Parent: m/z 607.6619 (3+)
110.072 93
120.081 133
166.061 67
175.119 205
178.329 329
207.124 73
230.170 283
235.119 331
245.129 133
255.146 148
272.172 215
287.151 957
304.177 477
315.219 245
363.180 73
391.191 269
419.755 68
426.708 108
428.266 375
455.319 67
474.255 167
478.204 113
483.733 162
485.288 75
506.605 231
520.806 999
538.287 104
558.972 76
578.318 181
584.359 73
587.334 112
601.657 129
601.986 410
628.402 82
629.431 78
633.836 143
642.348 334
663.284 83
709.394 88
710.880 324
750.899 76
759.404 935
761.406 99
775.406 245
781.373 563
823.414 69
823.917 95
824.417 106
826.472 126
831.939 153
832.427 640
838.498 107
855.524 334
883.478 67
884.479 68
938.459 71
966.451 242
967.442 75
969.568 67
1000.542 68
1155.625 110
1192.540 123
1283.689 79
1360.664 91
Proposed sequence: FRPHQDANPEK(tmt)PR (99%)
Monoisotopic mass: 1819.9645 Da | Backbone bonds with an ion: 10 of 12 | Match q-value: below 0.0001 | Neutral mass: 1819.964 Da
Assignments:
110.072 93 Imm-H
120.081 133 Imm-F
166.061 67 ?
175.119 205 y1
178.329 329 ?
207.124 73 internal-PH-CO
230.170 283 cleaved tag
235.119 331 internal-PH
245.129 133 ?
255.146 148 y2-NH3
272.172 215 y2
287.151 957 b2-NH3
304.177 477 b2
315.219 245 y3(2+)
363.180 73 internal-PHQ
391.191 269 b6(2+)
419.755 68 y5-NH3(2+)
426.708 108 b7(2+)
428.266 375 y5(2+)
455.319 67 internal-K(tmt)P
474.255 167 y10(3+)
478.204 113 internal-PHQD
483.733 162 b8(2+)
485.288 75 y6(2+)
506.605 231 y11(3+)
520.806 999 y7(2+)
538.287 104 b4
558.972 76 ?
578.318 181 y8(2+)
584.359 73 internal-PEK(tmt)
587.334 112 ?
601.657 129 precursor-H2O(3+)
601.986 410 precursor-NH3(3+)
628.402 82 ?
629.431 78 y3
633.836 143 y9-NH3(2+)
642.348 334 y9(2+)
663.284 83 internal-PHQDAN
709.394 88 ?
710.880 324 y10(2+)
750.899 76 ?
759.404 935 y11(2+)
761.406 99 ?
775.406 245 b11(2+)
781.373 563 b6
823.414 69 ?
823.917 95 ?
824.417 106 ?
826.472 126 ?
831.939 153 ?
832.427 640 ?
838.498 107 y5-NH3
855.524 334 y5
883.478 67 ?
884.479 68 ?
938.459 71 a8
966.451 242 b8
967.442 75 ?
969.568 67 y6
1000.542 68 ?
1155.625 110 y8
1192.540 123 b10
1283.689 79 y9
1360.664 91 ?

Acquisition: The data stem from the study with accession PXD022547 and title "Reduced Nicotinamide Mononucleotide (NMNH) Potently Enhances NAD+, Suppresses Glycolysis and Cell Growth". The specimen is from Homo sapiens. Sample details: material: cultured cells. Protease for the digest: trypsin. Spectra were acquired by HCD fragmentation; the instrument was Orbitrap Fusion Lumos.